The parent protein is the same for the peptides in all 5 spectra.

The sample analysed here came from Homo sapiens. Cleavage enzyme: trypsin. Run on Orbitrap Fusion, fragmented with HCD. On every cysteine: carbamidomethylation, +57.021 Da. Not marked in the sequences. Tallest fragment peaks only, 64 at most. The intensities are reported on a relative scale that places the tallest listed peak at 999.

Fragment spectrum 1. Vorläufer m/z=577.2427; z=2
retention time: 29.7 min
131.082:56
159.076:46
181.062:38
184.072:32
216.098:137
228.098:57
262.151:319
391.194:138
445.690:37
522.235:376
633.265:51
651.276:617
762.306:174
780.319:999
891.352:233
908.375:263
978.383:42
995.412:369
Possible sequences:
1. GTSQEEMESR 0.99
Peak annotations:
- a2, 131.08
- b2, 159.08
- internal SQ, 216.10
- b3-H2O, 228.10
- y2, 262.15
- y3, 391.19
- y7-H2O^2, 445.69
- y4, 522.24
- y5-H2O, 633.27
- y5, 651.28
- y6-H2O, 762.31
- y6, 780.32
- y7-NH3, 891.35
- y7, 908.38
- y8-NH3, 978.38
- y8, 995.41

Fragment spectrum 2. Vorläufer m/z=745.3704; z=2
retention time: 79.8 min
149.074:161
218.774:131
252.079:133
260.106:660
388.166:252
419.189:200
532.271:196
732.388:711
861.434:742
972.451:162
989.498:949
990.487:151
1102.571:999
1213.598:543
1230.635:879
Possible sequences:
1. MQQLQESLLRDE 0.99
Peak annotations:
- b2, 260.11
- b3, 388.17
- y3, 419.19
- y4, 532.27
- y6, 732.39
- y7, 861.43
- y8-NH3, 972.45
- y8, 989.50
- y9, 1102.57
- y10-NH3, 1213.60
- y10, 1230.64

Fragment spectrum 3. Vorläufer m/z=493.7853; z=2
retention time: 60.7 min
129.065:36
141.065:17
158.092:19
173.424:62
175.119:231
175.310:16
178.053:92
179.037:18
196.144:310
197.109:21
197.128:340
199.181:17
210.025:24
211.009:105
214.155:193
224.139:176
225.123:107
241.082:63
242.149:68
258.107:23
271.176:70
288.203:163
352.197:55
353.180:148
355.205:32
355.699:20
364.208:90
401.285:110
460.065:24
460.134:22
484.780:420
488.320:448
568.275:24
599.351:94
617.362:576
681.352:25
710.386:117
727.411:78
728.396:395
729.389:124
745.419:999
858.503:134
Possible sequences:
1. QLQESLLR 0.99
Peak annotations:
- y1-NH3, 158.09
- y1, 175.12
- a2, 214.16
- b2-H2O, 224.14
- b2-NH3, 225.12
- b2, 242.15
- internal QE, 258.11
- y2-NH3, 271.18
- y2, 288.20
- b3-H2O, 352.20
- b3-NH3, 353.18
- y6-H2O^2, 364.21
- y3, 401.29
- p-H2O^2, 484.78
- y4, 488.32
- b5-H2O, 568.28
- y5-H2O, 599.35
- y5, 617.36
- b6-H2O, 681.35
- y6-H2O, 727.41
- y6-NH3, 728.40
- y6, 745.42
- y7, 858.50

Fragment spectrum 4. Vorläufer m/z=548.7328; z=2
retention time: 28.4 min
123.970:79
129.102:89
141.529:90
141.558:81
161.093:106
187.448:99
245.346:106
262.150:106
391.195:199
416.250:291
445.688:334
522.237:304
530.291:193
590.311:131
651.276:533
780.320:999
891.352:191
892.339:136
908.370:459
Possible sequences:
1. TSQEEMESR 0.99
Peak annotations:
- a2, 161.09
- y2, 262.15
- y3, 391.20
- y7-H2O^2, 445.69
- y4, 522.24
- y5, 651.28
- y6, 780.32
- y7-NH3, 891.35
- y7, 908.37

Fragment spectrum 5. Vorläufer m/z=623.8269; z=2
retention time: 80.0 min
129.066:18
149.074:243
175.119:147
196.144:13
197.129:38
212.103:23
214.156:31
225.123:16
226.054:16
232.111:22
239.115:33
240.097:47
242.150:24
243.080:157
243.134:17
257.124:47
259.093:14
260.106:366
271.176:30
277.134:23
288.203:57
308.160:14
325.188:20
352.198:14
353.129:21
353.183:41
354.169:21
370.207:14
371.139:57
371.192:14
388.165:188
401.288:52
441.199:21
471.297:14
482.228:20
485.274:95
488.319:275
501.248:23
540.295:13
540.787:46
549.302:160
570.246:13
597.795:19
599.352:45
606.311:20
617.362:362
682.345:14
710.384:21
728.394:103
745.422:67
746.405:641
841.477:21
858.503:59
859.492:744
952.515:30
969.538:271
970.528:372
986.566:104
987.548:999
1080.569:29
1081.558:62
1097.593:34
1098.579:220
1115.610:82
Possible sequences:
1. MQQLQ(deam)ESLLR 0.99
Peak annotations:
- y1, 175.12
- internal QL-CO, 214.16
- a2, 232.11
- internal QL, 242.15
- b2-NH3, 243.08
- internal LQ(deam), 243.13
- internal QQ, 257.12
- internal Q(deam)E, 259.09
- b2, 260.11
- y2-NH3, 271.18
- y2, 288.20
- internal QQL, 370.21
- b3-NH3, 371.14
- internal QLQ(deam), 371.19
- b3, 388.17
- y3, 401.29
- y4-NH3, 471.30
- y8-H2O^2, 485.27
- y4, 488.32
- b4, 501.25
- y9-H2O^2, 549.30
- y5-H2O, 599.35
- y5, 617.36
- y6-H2O, 728.39
- y6, 746.41
- y7-H2O, 841.48
- y7, 859.49
- y8-H2O, 969.54
- y8-NH3, 970.53
- y8, 987.55
- y9-H2O, 1097.59
- y9-NH3, 1098.58
- y9, 1115.61

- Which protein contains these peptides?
  Sestrin-2 (SESN2, P58004).

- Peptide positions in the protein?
  MQQLQESLLR (265-274), MQQLQESLLRDE (265-276), QLQESLLR (267-274), GTSQEEMESR (277-286), TSQEEMESR (278-286).

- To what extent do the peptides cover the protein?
  The peptides cover 22 of the 480 residues, i.e. 5%.